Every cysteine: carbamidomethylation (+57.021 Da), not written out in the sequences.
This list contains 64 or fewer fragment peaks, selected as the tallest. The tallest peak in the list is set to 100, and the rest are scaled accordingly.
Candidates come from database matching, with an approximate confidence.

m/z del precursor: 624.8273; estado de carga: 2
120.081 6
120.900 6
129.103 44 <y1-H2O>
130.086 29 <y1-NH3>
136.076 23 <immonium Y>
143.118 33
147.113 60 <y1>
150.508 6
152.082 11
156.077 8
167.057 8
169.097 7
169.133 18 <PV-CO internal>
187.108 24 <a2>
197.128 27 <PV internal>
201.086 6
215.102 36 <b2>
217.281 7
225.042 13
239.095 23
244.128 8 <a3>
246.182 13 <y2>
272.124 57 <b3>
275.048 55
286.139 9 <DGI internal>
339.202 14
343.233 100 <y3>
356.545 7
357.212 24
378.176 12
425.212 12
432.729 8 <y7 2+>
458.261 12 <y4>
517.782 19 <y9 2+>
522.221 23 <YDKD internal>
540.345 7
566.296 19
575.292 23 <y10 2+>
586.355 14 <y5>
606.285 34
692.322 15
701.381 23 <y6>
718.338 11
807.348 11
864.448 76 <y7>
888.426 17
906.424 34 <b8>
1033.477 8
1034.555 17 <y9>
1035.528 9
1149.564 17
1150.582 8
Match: VDGIYDKDPVK [0.99]
Mods: none | Elemental formula: C56H89N13O19 | Calculated monoisotopic mass: 1247.6398 Da | Precursor error: +0.2 ppm | Cleavages seen: 10 of 10 | Residues whose order the peaks leave open: none

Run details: Enzyme: trypsin. Instrument: Q Exactive HF; fragmentation: HCD.